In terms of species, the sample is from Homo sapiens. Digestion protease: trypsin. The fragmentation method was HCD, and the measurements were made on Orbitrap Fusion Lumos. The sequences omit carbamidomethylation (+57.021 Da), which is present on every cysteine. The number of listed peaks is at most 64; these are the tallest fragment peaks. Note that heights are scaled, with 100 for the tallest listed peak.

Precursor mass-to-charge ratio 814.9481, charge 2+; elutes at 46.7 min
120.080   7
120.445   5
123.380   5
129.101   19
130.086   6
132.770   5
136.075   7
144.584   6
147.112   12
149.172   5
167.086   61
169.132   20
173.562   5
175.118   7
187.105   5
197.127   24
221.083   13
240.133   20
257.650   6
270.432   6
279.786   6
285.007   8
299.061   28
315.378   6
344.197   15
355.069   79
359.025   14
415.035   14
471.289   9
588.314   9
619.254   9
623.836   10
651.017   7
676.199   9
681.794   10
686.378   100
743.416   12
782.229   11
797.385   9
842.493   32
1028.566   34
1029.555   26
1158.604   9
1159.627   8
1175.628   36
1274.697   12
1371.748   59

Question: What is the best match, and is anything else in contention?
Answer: GSIPVFWSQRPNLK
Confidence in the match: firm, 99%
Next best: -

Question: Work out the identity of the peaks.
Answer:
120.080 immonium F
129.101 y1-H2O
130.086 y1-NH3
147.112 y1
169.132 PV-CO internal
197.127 PV internal
240.133 b3-H2O
344.197 PVF internal
471.289 y4
588.314 y9^2
686.378 y11^2
1028.566 y8
1158.604 b10
1175.628 y9
1274.697 y10
1371.748 y11

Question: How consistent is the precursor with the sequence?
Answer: Calc. m/z 814.9490, error -1.1 ppm.